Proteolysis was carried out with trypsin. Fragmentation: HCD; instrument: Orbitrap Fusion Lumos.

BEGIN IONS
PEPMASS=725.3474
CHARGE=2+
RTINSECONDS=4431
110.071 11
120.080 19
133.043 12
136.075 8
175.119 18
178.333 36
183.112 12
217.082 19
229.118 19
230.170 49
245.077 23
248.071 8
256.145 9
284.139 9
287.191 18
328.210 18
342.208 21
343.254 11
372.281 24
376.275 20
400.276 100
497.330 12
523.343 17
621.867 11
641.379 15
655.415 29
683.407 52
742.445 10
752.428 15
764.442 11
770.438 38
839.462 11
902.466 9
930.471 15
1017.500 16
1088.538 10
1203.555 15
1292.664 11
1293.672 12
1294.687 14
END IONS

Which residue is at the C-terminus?
The residue is valine (V).

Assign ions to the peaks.
400.276 b2, 683.407 b4, 230.170 cleaved tag, 770.438 b5, 655.415 a4, 372.281 a2, 245.077 internal DE, 217.082 internal DE-CO, 229.118 y2-H2O, 287.191 b1, 1017.500 b7, 930.471 b6, 752.428 b5-H2O, 1203.555 b9, 133.043 immonium C(cam), 497.330 b3, 742.445 a5, 1088.538 b8, 284.139 internal PW, 256.145 internal PW-CO, 248.071 internal SC[Carbamidomethyl]

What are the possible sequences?
[TMT6plex]-GLPWSC[Carbamidomethyl]SADEV, 0.99